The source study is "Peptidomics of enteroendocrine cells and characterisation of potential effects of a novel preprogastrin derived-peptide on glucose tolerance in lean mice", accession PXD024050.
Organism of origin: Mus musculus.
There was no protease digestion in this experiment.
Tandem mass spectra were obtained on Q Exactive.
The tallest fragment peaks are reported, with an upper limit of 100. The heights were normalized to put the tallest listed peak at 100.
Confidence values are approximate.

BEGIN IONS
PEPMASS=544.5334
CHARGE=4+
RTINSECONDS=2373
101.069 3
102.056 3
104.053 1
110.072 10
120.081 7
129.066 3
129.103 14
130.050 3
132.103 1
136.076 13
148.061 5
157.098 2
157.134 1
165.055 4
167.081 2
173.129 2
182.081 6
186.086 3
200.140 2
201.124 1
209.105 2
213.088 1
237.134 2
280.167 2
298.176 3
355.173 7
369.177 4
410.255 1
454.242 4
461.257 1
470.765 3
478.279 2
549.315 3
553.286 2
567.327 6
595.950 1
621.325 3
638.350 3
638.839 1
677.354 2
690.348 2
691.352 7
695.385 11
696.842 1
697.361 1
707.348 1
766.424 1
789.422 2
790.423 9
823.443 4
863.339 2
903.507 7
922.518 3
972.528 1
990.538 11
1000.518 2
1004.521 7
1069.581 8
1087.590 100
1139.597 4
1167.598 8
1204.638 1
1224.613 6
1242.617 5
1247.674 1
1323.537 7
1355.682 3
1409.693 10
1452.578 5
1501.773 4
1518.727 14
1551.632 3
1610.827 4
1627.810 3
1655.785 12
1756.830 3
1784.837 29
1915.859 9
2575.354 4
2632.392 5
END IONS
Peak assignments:
| m/z | ion |
|---|---|
| 355.173 | y3 +HAQ |
| 454.242 | y4 +V |
| 567.327 | y5 +L |
| 695.385 | y7 +GA |
| 766.424 | y8 +A |
| 823.443 | y9 +G |
| 553.286 | y17+++ |
| 621.325 | y19+++ +FG |
| 200.140 | b2 +AK |
| 461.257 | b4 +NF |
| 1004.521 | b10 |
| 1167.598 | b11 +Y |
| 1224.613 | b12 +G |
| 1409.693 | b14 +QG |
| 129.066 | y1-H2O |
| 130.050 | y1-NH3 |
| 696.842 | b14-NH3++ |
| 1139.597 | a11 |
| 186.086 | GAG internal |
| 110.072 | H immonium |
| 120.081 | F immonium |
| 136.076 | Y immonium |
Putative peptide: AKNFGPKGFGYGQGAGALVHAQ (prob. 99%)
Elemental formula: C99H147N29O27 | Theoretical neutral mass: 2174.1021 Da | Intensity explained: 25% | Cleavages seen: 13 of 21 | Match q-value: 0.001 | Neutral mass: 2174.104 Da | Order not shown by the fragments: A1-K2, P6-G10, G16-A17, H20-Q22